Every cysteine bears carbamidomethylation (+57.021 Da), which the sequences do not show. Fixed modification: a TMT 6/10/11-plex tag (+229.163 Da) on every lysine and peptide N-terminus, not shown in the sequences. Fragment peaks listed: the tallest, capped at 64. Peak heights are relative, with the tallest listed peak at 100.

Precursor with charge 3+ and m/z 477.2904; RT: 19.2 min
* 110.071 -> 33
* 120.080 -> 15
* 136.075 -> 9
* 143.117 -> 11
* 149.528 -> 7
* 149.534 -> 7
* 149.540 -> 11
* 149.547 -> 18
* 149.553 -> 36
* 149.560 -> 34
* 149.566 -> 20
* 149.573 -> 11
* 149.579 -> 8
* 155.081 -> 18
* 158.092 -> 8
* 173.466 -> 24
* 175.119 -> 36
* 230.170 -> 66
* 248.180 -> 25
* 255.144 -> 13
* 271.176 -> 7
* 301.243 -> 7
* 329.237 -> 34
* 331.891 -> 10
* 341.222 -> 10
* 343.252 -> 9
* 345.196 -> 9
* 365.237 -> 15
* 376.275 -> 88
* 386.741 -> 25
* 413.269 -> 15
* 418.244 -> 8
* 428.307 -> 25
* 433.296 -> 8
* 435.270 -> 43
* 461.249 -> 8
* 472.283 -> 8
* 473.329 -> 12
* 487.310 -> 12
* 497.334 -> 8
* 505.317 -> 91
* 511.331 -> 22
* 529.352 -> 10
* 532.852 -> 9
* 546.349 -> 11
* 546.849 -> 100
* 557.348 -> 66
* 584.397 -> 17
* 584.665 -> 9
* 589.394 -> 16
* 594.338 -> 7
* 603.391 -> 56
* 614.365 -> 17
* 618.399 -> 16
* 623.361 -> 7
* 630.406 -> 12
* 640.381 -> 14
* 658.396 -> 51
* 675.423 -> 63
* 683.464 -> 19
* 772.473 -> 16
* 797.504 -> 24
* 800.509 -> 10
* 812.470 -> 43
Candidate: VVETPGLEK - 90%
Monoisotopic mass: 1428.8594 Da
Bonds covered: 8 of 8
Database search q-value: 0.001
Source protein: Plasma membrane channel protein (CTHT_0032840, G0S5G1)
Position in protein: 648-656
Protein's organism: Chaetomium thermophilum
Observed mass: 1428.849 Da
Order not fixed by the main ion series: none
Annotation:
ion	m/z
tag ion	230.170
a1	301.243
b1	329.237
y1	376.275
y5²⁺	386.741
b2	428.307
y2-H2O	487.310
y2	505.317
a3	529.352
b3	557.348
y3	618.399
b4-H2O	640.381
b4	658.396
y4	675.423
y5	772.473
b6	812.470

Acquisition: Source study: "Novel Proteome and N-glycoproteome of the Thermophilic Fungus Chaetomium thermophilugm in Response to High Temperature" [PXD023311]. Organism(s): Thermochaetoides thermophila. Experimental condition: strain: CGMCC 3.17990; material: mycelium; medium: CCM medium; time: 3 days growth; temperature: 30, 50 and 55 °C mixed in one TMT set; fraction: 16. Proteins were subjected to digestion with trypsin. Which instrument and fragmentation? Q Exactive Plus and HCD.